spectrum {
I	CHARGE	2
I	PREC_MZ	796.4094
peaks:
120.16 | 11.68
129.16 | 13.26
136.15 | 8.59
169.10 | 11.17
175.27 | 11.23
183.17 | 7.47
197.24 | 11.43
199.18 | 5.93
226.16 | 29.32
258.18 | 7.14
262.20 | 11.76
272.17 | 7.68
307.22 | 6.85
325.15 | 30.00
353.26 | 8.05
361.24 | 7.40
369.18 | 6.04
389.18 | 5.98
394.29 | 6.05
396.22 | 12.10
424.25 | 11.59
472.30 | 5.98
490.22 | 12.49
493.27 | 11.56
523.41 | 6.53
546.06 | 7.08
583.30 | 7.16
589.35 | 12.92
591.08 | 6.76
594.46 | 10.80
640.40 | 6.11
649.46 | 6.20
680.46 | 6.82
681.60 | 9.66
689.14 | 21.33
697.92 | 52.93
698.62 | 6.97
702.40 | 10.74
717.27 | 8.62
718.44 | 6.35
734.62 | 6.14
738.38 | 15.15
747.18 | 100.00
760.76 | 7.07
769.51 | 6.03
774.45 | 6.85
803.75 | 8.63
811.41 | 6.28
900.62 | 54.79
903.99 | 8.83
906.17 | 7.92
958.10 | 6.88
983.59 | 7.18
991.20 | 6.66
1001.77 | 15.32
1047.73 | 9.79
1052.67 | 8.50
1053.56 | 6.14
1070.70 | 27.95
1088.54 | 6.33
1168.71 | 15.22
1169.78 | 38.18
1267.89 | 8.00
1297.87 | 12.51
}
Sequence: VPQVS[Phospho]TPTLVEVSR
ID confidence: leaning
Other contenders: VPQVST[Phospho]PTLVEVSR [doubtful]
These differ only in where the modification sits.
From protein: Albumin (ALB, P02768)
Species: Homo sapiens
Neutral mass: 1590.804 Da
Assignments, assuming the first: 169.10 = a2, 175.27 = y1, 197.24 = b2, 262.20 = y2, 307.22 = b3-H2O, 325.15 = b3, 361.24 = y3, 396.22 = a4, 424.25 = b4, 472.30 = y4-H2O, 490.22 = y4, 493.27 = b5-H3PO4, 589.35 = y5, 594.46 = b6-H3PO4, 649.46 = y12-H3PO4(2+), 697.92 = y13-H3PO4(2+), 702.40 = y6, 803.75 = y7, 900.62 = y8, 983.59 = y9-H2O, 1001.77 = y9, 1070.70 = y10-H3PO4, 1168.71 = y10, 1169.78 = y11-H3PO4, 1267.89 = y11, 1297.87 = y12-H3PO4

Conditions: Organism: Homo sapiens. Sample conditions: material: formalin-fixed paraffin-embedded brain tissue; clinical group: glioblastoma multiforme. Instrument | Orbitrap Fusion Lumos. Fragment m/z values are accurate only to about 0.5.